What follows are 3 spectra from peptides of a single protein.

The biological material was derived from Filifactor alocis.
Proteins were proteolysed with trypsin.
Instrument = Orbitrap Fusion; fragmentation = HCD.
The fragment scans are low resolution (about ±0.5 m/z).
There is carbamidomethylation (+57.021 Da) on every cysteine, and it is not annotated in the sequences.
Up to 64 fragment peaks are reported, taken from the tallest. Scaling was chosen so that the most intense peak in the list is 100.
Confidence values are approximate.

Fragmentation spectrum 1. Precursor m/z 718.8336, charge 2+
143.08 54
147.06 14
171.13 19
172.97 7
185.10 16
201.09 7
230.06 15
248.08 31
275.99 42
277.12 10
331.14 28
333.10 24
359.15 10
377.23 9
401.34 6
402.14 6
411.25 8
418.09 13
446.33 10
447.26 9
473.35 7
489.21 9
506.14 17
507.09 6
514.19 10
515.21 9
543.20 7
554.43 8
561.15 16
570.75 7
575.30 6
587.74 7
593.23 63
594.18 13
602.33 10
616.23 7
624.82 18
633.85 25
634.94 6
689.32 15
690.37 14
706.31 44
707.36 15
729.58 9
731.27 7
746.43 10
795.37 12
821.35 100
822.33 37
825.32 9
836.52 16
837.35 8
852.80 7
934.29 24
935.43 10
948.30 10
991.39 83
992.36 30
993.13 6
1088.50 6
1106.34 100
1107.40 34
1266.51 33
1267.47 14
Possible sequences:
- GLCDGLDISEETK: 0.99
Annotation: 143.08 is a2 | 147.06 is y1 | 171.13 is b2 | 230.06 is y2-H2O | 248.08 is y2 | 331.14 is b3 | 359.15 is y3-H2O | 377.23 is y3 | 402.14 is y7-H2O²⁺ | 411.25 is y7²⁺ | 418.09 is a4 | 489.21 is y4-NH3 | 506.14 is y4 | 507.09 is y4 M+1 | 575.30 is y5-H2O | 593.23 is y5 | 594.18 is y5 M+1 | 616.23 is b6 | 624.82 is y11-H2O²⁺ | 633.85 is y11²⁺ | 689.32 is y6-NH3 | 706.31 is y6 | 707.36 is y6 M+1 | 731.27 is b7 | 821.35 is y7 | 822.33 is y7 M+1 | 934.29 is y8 | 935.43 is y8 M+1 | 991.39 is y9 | 992.36 is y9 M+1 | 1088.50 is y10-H2O | 1106.34 is y10 | 1107.40 is y10 M+1 | 1266.51 is y11 | 1267.47 is y11 M+1

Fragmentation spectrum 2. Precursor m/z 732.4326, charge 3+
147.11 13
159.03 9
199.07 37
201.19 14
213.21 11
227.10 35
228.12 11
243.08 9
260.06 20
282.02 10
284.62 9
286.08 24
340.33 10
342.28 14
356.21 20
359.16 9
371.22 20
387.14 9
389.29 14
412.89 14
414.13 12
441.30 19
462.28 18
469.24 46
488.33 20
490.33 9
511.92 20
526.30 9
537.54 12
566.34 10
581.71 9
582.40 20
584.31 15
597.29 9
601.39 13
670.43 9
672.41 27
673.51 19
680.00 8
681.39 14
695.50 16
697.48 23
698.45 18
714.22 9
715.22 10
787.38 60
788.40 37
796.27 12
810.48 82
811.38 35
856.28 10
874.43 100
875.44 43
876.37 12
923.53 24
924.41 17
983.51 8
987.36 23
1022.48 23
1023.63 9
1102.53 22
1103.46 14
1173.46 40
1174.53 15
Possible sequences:
- IILELIDLVADLSDALVELK: 0.99
Annotation: 147.11 is y1 | 199.07 is a2 | 227.10 is b2 | 243.08 is y2-NH3 | 260.06 is y2 | 340.33 is b3 | 389.29 is y3 | 469.24 is b4 | 488.33 is y4 | 582.40 is b5 | 584.31 is y5-NH3 | 601.39 is y5 | 672.41 is y6 | 695.50 is b6 | 787.38 is y7 | 788.40 is y7 M+1 | 810.48 is b7 | 811.38 is b7 M+1 | 874.43 is y8 | 875.44 is y8 M+1 | 923.53 is b8 | 924.41 is b8 M+1 | 987.36 is y9 | 1102.53 is y10 | 1103.46 is y10 M+1 | 1173.46 is y11 | 1174.53 is y11 M+1

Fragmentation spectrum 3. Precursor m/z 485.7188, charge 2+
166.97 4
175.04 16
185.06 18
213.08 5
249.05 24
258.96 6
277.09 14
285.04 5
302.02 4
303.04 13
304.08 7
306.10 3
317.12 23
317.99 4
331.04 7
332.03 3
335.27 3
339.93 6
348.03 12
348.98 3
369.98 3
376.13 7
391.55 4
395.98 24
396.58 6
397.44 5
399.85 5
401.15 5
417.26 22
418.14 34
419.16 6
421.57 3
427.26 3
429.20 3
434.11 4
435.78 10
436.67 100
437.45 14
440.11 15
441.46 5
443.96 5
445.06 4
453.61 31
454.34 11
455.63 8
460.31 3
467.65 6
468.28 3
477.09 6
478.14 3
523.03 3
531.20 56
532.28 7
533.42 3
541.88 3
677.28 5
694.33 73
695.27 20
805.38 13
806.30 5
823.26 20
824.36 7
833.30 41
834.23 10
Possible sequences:
- M[Oxidation]EYLNER: 0.99
Annotation: 175.04 is y1 | 249.05 is a2 | 258.96 is b2-H2O | 277.09 is b2 | 304.08 is y2 | 401.15 is y3-NH3 | 418.14 is y3 | 419.16 is y3 M+1 | 440.11 is b3 | 531.20 is y4 | 532.28 is y4 M+1 | 677.28 is y5-NH3 | 694.33 is y5 | 695.27 is y5 M+1 | 805.38 is y6-H2O | 823.26 is y6 | 824.36 is y6 M+1

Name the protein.
AraC family transcriptional regulator (HMPREF0389_01540, D6GTV1).

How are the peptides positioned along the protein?
MEYLNER (1-7), GLCDGLDISEETK (13-25), IILELIDLVADLSDALVELK (29-48).

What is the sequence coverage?
In residues: 40 of 133, or 30%.